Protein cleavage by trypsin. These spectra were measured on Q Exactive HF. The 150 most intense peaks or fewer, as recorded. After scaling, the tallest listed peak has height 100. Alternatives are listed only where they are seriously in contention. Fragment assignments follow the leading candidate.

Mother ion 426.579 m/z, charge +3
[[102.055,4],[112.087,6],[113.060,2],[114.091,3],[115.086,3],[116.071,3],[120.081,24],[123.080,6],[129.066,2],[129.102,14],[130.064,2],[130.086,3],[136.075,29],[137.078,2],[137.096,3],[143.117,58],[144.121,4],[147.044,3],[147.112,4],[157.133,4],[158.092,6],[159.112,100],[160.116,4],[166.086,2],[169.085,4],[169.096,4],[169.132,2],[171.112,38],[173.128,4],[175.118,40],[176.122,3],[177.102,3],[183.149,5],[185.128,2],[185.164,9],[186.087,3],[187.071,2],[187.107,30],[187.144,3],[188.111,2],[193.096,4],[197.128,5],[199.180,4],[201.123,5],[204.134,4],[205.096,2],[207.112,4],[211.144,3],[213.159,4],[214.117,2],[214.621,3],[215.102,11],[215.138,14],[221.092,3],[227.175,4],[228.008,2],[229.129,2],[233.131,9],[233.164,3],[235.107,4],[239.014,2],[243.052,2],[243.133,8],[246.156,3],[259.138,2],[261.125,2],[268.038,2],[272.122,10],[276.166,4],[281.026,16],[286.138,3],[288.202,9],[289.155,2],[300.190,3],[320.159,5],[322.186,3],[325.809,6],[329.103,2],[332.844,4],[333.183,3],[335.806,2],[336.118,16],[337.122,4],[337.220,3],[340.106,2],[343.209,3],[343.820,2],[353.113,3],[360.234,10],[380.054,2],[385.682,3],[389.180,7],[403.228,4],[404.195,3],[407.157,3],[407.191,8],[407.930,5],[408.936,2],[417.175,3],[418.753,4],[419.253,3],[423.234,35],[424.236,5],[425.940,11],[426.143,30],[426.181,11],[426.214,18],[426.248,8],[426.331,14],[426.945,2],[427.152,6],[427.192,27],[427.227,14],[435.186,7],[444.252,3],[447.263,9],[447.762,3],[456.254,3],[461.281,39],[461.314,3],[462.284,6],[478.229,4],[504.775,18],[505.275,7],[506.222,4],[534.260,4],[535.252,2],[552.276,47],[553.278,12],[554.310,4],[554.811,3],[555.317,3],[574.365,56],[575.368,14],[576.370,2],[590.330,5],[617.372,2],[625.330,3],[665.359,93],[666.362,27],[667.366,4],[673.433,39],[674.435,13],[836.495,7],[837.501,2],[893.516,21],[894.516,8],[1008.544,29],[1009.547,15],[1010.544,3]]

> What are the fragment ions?
- y1 +R, 175.118
- y3 +GK, 360.234
- y4 +T, 461.281
- y5 +I, 574.365
- y6 +V, 673.433
- y6^2, 337.220
- y7 +Y, 836.495
- y7^2, 418.753
- y8 +G, 893.516
- y8^2, 447.263
- y9 +D, 1008.544
- y9^2, 504.775
- y10^2 +V, 554.310
- b2 +VA, 171.112
- y1-NH3, 158.092
- y3-NH3, 343.209
- y4-NH3, 444.252
- a2, 143.117
- internal VDG, 272.122
- internal AVD, 286.138
- internal GYV, 320.159
- internal DGY, 336.118
- internal VDGY, 435.186
- immonium R-NH3, 112.087
- immonium Y, 136.075
- immonium Y M+1, 137.078
- a2 M+1, 144.121
- y1 M+1, 176.122
- internal DGY M+1, 337.122
- y7^2 M+1, 419.253
- y8^2 M+1, 447.762
- y4 M+1, 462.284
- y9^2 M+1, 505.275
- y10^2 M+1, 554.811
- y10^2 M+2, 555.317
- y5 M+1, 575.368
- y5 M+2, 576.370
- y6 M+1, 674.435
- y7 M+1, 837.501
- y8 M+1, 894.516
- y9 M+1, 1009.547
- y9 M+2, 1010.544

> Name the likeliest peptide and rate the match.
1) VAVDGYVITGKR (0.99)

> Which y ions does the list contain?
y1, y3, y4, y5, y6, y7, y8, y9 and y10.